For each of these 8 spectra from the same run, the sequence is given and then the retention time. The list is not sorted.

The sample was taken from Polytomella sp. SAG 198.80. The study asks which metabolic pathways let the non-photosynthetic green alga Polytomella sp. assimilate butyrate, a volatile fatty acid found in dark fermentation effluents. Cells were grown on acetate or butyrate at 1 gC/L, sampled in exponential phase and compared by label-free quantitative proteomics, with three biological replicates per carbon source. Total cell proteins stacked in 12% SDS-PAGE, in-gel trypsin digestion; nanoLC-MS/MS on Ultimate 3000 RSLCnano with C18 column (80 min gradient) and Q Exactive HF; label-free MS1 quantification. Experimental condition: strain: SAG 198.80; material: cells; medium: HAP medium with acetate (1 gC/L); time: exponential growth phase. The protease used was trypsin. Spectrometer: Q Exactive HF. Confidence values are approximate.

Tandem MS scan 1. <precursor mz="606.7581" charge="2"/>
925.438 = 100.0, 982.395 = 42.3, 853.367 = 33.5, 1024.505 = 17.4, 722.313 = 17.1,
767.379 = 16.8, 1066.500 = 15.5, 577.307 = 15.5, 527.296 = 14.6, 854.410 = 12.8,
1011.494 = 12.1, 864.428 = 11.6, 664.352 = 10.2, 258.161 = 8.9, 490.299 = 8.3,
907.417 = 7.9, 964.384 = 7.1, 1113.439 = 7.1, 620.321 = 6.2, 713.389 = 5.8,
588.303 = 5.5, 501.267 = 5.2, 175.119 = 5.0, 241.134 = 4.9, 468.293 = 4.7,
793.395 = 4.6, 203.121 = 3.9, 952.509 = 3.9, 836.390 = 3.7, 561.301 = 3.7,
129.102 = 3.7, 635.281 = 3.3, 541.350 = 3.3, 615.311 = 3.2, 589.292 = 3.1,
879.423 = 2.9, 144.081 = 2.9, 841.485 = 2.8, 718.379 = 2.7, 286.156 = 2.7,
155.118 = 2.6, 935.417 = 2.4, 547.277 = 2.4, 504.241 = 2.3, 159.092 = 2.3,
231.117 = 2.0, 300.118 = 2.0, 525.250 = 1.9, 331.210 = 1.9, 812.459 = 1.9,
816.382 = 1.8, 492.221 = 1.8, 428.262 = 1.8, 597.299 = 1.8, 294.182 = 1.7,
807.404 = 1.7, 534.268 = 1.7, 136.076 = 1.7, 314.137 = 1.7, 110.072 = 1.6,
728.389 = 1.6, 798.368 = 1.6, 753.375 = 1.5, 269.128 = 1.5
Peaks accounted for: 175.119: y1; 203.121: a2; 231.117: b2; 504.241: y4; 635.281: y5; 722.313: y6; 964.384: y8-H2O; 982.395: y8; 1113.439: y9
ID: VMEMSMEEAR - 99%
Elution time: 17.1 minutes

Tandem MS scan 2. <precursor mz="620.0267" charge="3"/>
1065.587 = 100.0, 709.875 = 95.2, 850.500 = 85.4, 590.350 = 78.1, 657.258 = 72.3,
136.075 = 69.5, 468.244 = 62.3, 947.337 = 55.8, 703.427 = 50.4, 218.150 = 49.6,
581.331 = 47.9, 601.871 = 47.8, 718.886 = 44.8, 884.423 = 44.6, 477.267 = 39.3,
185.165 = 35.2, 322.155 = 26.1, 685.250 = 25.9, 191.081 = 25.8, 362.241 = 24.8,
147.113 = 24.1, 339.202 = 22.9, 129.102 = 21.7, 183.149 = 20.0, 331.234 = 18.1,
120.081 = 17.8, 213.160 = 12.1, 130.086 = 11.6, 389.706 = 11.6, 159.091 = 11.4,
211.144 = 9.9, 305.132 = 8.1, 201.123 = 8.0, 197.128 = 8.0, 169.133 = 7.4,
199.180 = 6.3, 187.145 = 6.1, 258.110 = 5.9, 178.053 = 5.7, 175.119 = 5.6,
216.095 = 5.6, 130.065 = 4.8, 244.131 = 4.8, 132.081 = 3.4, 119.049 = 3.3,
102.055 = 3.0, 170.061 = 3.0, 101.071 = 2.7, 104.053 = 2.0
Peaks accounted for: 101.071: immonium Q; 102.055: immonium E; 120.081: immonium F; 129.102: y1-H2O; 130.086: y1-NH3; 147.113: y1; 169.133: VP-CO internal; 183.149: PI-CO internal; 185.165: a2; 197.128: VP internal; 201.123: LS internal; 211.144: PI internal; 213.160: b2; 258.110: QE internal; 339.202: PIQ internal; 362.241: y3; 468.244: PIQE internal; 477.267: y4; 581.331: y10-NH3++; 590.350: y5; 703.427: y6; 709.875: y12-NH3++; 850.500: y7; 1065.587: y9
ID: IVPIQELSQFLLDSKK - 99%
Elution time: 58.1 minutes

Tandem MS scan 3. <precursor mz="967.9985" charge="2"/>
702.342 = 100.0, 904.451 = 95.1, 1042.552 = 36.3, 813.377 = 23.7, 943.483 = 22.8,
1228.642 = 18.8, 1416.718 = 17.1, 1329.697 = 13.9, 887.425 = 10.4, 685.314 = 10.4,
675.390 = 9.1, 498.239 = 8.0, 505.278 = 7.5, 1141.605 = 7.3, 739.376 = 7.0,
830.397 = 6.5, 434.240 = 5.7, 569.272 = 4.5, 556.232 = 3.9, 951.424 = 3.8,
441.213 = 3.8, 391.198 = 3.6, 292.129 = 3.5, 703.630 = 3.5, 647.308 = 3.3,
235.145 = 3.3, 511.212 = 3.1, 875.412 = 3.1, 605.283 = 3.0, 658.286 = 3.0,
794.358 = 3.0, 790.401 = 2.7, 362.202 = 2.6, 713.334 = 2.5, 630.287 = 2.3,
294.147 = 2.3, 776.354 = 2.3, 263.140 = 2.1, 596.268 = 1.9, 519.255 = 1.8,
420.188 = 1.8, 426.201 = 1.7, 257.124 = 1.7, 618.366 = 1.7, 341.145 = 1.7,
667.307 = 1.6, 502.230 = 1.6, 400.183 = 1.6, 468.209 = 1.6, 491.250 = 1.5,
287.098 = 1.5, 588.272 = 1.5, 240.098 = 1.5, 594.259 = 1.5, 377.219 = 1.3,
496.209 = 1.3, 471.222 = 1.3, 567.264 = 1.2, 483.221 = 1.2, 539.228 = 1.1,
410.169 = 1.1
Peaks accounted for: 235.145: a2; 257.124: QQ internal; 263.140: b2; 292.129: YQ internal; 341.145: PNE internal; 362.202: y3; 391.198: b3; 420.188: YQQ internal; 491.250: y4; 502.230: b4-NH3; 519.255: b4; 556.232: PNETN internal; 588.272: b5-H2O; 605.283: y5; 685.314: y6-NH3; 702.342: y6; 776.354: b7-H2O; 794.358: b7; 813.377: y7-NH3; 830.397: y7; 875.412: b8-H2O; 943.483: y8; 1042.552: y9; 1141.605: y10; 1228.642: y11; 1329.697: y12; 1416.718: y13
ID: VYQQSTSVVLQPNETNK - 99%
Elution time: 15.9 minutes

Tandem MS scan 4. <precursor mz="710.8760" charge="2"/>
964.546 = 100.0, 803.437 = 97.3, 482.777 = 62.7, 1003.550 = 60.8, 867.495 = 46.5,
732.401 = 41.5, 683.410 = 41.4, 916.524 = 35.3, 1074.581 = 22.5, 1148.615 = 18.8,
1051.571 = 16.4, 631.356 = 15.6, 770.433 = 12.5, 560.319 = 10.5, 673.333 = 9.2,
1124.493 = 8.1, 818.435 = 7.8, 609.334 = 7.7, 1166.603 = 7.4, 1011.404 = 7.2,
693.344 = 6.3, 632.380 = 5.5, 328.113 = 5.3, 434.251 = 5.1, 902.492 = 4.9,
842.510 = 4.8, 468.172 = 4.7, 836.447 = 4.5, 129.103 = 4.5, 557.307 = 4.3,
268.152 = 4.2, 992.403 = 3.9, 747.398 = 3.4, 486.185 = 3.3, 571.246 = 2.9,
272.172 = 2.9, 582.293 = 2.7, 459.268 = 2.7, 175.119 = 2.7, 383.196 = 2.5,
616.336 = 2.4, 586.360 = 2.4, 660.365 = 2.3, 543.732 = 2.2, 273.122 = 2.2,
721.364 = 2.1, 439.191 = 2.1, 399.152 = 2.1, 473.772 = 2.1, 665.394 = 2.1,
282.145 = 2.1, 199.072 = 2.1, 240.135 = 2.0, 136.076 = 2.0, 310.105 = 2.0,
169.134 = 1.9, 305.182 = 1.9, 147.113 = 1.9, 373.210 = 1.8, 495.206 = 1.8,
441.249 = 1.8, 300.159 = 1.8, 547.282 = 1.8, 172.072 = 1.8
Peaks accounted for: 129.103: y1-H2O; 147.113: y1; 172.072: b2; 273.122: b3; 282.145: PSP internal; 305.182: y3; 434.251: y9++; 439.191: b5-H2O; 473.772: y10-H2O++; 482.777: y10++; 586.360: y6; 616.336: y13-H2O++; 665.394: y7-H2O; 683.410: y7; 867.495: y9; 964.546: y10; 1051.571: y11
ID: GNTPSPPSPPALASK - 99%
Elution time: 16.3 minutes

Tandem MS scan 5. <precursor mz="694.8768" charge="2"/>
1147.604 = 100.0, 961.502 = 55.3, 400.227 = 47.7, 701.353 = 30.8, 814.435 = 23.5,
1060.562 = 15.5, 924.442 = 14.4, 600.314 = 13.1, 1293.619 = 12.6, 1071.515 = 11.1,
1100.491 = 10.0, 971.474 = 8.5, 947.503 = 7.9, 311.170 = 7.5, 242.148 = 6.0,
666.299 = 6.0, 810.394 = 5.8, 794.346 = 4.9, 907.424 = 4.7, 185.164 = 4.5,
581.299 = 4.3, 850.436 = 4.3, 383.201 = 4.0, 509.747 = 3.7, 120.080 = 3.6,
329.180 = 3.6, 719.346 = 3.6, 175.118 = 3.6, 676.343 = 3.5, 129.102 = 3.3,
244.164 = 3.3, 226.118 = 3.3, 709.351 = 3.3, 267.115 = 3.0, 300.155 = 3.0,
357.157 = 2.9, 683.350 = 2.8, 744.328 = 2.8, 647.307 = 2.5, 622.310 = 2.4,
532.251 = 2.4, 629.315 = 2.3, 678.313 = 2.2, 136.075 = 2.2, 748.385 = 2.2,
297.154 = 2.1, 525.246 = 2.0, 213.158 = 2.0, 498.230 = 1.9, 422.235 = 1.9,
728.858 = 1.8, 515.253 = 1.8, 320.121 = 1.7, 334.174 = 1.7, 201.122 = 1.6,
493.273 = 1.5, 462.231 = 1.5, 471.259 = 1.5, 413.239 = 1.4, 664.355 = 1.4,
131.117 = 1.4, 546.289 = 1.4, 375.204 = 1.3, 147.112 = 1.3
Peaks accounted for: 120.080: immonium F; 175.118: y1; 201.122: IS internal; 226.118: PQ internal; 242.148: b2; 311.170: b3-H2O; 329.180: b3; 334.174: SVF internal; 383.201: y3-NH3; 400.227: y3; 462.231: QSVF internal; 498.230: y4-NH3; 515.253: y4; 701.353: y6; 814.435: y7; 961.502: y8; 1060.562: y9; 1147.604: y10
ID: IQSVFISVDPQR - 99%
Elution time: 31.9 minutes

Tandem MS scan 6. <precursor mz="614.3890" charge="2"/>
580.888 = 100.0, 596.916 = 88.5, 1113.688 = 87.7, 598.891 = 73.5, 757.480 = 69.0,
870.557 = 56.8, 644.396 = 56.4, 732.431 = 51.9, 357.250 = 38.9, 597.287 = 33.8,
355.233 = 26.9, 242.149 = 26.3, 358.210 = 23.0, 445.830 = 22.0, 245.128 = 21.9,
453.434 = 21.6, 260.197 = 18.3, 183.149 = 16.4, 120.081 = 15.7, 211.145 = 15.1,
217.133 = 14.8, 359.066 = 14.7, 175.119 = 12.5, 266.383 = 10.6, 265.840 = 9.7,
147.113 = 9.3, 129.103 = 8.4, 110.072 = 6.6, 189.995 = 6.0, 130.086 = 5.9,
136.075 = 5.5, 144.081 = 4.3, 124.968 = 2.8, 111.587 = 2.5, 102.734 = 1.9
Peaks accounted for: 120.081: immonium F; 129.103: y1-H2O; 130.086: y1-NH3; 147.113: y1; 183.149: a2; 211.145: b2; 260.197: y2; 357.250: y3; 358.210: b3; 644.396: y6; 757.480: y7; 870.557: y8
ID: LPFLLSLSPLK - 99%
Elution time: 60.4 minutes

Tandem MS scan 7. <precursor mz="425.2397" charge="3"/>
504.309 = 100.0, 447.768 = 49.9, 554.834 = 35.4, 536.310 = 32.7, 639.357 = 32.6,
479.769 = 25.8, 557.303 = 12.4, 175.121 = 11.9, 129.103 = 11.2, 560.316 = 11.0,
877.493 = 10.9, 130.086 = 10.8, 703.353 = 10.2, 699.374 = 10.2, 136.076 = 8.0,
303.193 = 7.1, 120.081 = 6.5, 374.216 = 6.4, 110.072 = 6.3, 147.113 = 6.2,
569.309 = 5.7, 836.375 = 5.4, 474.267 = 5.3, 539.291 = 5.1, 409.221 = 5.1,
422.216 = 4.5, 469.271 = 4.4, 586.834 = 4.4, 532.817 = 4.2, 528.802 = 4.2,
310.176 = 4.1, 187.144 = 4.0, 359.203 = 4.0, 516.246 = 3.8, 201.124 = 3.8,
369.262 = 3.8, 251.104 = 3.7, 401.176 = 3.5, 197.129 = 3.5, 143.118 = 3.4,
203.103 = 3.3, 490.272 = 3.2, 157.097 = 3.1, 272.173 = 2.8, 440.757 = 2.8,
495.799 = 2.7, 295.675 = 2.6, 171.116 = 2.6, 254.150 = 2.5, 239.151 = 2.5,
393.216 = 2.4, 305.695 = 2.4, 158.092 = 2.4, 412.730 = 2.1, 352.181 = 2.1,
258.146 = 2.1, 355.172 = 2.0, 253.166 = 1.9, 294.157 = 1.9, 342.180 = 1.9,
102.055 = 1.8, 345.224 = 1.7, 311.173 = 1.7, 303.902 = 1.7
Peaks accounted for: 158.092: y1-NH3; 175.121: y1; 203.103: b2; 352.181: y6++; 447.768: y8-CH4SO++; 479.769: y8++; 504.309: y9-CH4SO++; 536.310: y9++; 554.834: y10-CH4SO++; 586.834: y10++; 639.357: y6-CH4SO; 703.353: y6
ID: TTIVRPGM[Oxidation]LNR - 98%
Elution time: 11.8 minutes

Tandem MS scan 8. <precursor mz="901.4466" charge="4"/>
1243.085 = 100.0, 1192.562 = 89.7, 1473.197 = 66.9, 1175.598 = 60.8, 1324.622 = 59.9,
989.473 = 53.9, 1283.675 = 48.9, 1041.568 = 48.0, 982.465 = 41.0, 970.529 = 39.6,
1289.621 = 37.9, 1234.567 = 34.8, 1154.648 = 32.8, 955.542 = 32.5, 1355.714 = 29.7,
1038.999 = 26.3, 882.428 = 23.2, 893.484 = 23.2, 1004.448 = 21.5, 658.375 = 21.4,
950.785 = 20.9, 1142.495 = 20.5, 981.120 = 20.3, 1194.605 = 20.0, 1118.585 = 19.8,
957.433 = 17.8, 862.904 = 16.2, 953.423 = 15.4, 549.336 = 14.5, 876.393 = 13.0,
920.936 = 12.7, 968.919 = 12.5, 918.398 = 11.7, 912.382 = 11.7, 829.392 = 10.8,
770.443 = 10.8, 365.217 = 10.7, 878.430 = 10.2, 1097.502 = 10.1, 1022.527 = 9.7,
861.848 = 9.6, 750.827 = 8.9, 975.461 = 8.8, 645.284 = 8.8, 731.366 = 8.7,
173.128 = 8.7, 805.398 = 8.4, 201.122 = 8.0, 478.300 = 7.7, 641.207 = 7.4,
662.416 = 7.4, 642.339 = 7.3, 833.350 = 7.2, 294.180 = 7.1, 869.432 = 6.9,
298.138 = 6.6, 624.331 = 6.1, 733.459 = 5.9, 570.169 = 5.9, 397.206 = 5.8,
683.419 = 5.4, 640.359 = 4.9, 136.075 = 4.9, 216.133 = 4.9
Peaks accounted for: 136.075: immonium Y; 173.128: a2; 201.122: b2; 216.133: SK internal; 294.180: y2; 365.217: y3; 478.300: y4; 549.336: y5; 640.359: b6-H2O; 658.375: b6; 662.416: y6; 733.459: y7; 893.484: y8; 920.936: y16++; 955.542: b9; 957.433: b25+++; 981.120: b26+++; 982.465: y26+++; 989.473: y17++; 1022.527: y9; 1038.999: y18++; 1118.585: b10; 1192.562: y21++; 1194.605: y11; 1234.567: y22-NH3++; 1243.085: y22++; 1324.622: y23++; 1473.197: y26++
ID: SLISKEPSLYTGSYVHDRYPDATEC[Carbamidomethyl]AIAIAFK - 99%
Probably mixed in: FPEAAELAAESPQGILR [z=2] - 645.284: b6; 683.419: y6; 770.443: y7; 970.529: y9; 1041.568: y10; 1154.648: y11
Elution time: 41.0 minutes